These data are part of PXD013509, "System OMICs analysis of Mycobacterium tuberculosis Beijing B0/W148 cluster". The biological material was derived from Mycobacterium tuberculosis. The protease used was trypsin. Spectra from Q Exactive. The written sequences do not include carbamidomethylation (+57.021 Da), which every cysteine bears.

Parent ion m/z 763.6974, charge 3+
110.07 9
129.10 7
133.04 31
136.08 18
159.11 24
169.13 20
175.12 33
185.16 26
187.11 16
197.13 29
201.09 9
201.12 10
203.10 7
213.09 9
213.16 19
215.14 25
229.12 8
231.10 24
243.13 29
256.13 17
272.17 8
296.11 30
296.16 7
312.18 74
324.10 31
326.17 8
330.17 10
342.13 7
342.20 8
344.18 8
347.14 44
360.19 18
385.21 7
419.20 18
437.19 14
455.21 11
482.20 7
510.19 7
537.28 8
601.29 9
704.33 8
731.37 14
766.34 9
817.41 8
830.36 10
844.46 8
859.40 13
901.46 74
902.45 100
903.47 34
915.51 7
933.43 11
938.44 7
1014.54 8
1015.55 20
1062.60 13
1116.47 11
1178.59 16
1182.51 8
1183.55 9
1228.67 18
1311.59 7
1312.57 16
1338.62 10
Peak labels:
175.12: y1
601.29: y5
830.36: y8
1116.47: y11
859.40: y16++
243.13: b2
344.18: b3
938.44: y10-CH4SO
326.17: b3-H2O
455.21: b4-H2O
215.14: a2
110.07: H immonium
136.08: Y immonium
What it could be:
1. LETEVPVYLENTAGGDHAM(ox)AR [0.90]
PTMs: oxidation on M19; Calculated mass: 2288.0743 Da; Cleavages seen: 7 of 20; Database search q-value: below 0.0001; Protein: Probable endonuclease 4 (end, P9WQ13); Residues: 120-140; Residues whose order the peaks leave open: L1-E2, E4-V5, P6-E10, N11-A13, G14-D16, H17-A20